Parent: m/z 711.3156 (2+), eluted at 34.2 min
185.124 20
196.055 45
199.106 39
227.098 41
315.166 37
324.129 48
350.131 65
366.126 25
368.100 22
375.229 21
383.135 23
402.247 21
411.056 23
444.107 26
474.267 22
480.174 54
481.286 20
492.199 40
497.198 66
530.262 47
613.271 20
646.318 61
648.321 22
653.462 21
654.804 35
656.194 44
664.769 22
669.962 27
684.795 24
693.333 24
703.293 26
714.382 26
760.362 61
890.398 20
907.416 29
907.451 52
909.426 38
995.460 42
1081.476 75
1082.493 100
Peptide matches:
- NPESSFNDENLR: 0.90
PTMs: none
Formula: C58H88N18O24
Calculated mass: 1420.6219 Da
Precursor error: -3.7 ppm
Explained intensity: 16%
Peptide ends: one end was not made by the enzyme
Stretches of unproven order: N1-F6, D8-E9, N10-R12
Ions assigned: y3 at 402.247, y5 at 646.318, y6 at 760.362, y7-17 at 890.398, b5-18 at 497.198

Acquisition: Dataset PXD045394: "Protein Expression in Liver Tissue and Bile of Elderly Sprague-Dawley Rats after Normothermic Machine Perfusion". The sample was obtained from Rattus norvegicus. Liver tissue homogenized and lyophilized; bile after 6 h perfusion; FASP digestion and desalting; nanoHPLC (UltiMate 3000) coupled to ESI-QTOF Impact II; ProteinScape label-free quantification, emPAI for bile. Sample conditions: strain: Sprague-Dawley; material: liver tissue. The protease used was trypsin. MS used: impact II.